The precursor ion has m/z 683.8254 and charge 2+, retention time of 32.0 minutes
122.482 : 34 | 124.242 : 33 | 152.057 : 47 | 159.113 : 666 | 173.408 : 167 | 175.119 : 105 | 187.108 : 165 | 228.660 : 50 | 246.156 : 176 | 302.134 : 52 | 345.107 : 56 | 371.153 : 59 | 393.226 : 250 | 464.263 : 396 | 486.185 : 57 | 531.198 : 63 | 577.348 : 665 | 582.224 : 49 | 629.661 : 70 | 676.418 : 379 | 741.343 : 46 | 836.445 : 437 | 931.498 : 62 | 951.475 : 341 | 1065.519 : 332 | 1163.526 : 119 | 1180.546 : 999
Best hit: SVDNDC[+57.0215]VLAFAR
Estimated confidence: 0.99
Runners-up: -
Modified residues: carbamidomethylation on C6
Calculated monoisotopic mass: 1365.6347 Da
Precursor error: +1.1 ppm
Intensity explained: 87%
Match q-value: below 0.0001
Taxon: Ferrimicrobium acidiphilum
Order not fixed by the main ion series: S1-V2
Labelled peaks:
y10: 1180.55
a2: 159.11
y5: 577.35
y7: 836.45
y4: 464.26
y6: 676.42
y8: 951.48
y9: 1065.52
y3: 393.23
y2: 246.16
b2: 187.11
y10-NH3: 1163.53
y1: 175.12
int(DND): 345.11
b3: 302.13

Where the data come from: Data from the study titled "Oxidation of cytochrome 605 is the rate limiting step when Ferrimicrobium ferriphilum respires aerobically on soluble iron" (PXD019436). Material from Ferrimicrobium acidiphilum DSM 19497 was analysed. Experimental condition: strain: DSM 19497; material: cells. The peptides come from proteins digested with trypsin. MS instrument: Orbitrap Fusion | fragmentation: HCD.